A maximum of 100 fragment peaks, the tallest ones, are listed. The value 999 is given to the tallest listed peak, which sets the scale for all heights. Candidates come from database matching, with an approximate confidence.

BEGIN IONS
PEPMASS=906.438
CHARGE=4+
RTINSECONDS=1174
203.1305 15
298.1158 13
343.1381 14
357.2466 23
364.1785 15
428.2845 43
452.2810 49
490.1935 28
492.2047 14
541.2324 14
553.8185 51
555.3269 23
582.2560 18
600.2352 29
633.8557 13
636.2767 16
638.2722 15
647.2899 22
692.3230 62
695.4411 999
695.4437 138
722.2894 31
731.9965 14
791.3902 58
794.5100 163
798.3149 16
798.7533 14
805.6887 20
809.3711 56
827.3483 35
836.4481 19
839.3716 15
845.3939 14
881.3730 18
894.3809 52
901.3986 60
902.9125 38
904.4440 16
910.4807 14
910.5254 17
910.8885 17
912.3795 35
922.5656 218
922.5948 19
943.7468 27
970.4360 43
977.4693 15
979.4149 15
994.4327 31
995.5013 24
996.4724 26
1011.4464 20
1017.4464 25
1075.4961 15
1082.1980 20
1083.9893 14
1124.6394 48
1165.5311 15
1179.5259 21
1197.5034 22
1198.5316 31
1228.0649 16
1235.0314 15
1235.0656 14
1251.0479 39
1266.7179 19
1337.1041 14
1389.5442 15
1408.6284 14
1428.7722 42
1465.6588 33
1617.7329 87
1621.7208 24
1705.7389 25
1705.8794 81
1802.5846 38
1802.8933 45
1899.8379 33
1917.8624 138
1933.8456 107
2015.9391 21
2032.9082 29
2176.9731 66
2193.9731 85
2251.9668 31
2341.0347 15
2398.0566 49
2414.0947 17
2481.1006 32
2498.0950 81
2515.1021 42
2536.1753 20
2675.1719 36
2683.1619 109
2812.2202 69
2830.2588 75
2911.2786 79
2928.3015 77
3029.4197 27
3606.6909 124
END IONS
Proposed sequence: LSYGGVDVSDKFDYAWNPYYGTW(+15.99)QVPGIALPK
Confidence: doubtful
Other contenders: LSYGGVDVSDKFDYAWNP(+15.99)YYGTWQVPGIALPK [doubtful]
The fragments leave the site open.
Observed mass: 3621.723 Da
Explained peaks for the leading candidate: 357.25 [y3] | 428.28 [y4] | 452.28 [int(PGIAL)] | 582.26 [int(PYYGT)] | 692.32 [b7] | 695.44 [y7] | 791.39 [b8] | 794.51 [y8] | 809.37 [b15^2] | 922.57 [y9] | 1124.64 [y10] | 1617.73 [b15] | 1705.88 [y15] | 1802.89 [y16-17] | 1899.84 [b17-18] | 1917.86 [b17] | 2341.03 [b20] | 2398.06 [b21] | 2481.10 [b22-18] | 2683.16 [b23-18] | 2812.22 [b24-17] | 2911.28 [b25-17] | 2928.30 [b25] | 3029.42 [y26-17]

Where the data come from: Proteins were subjected to digestion with trypsin. MS instrument: timsTOF Pro | fragmentation: CID.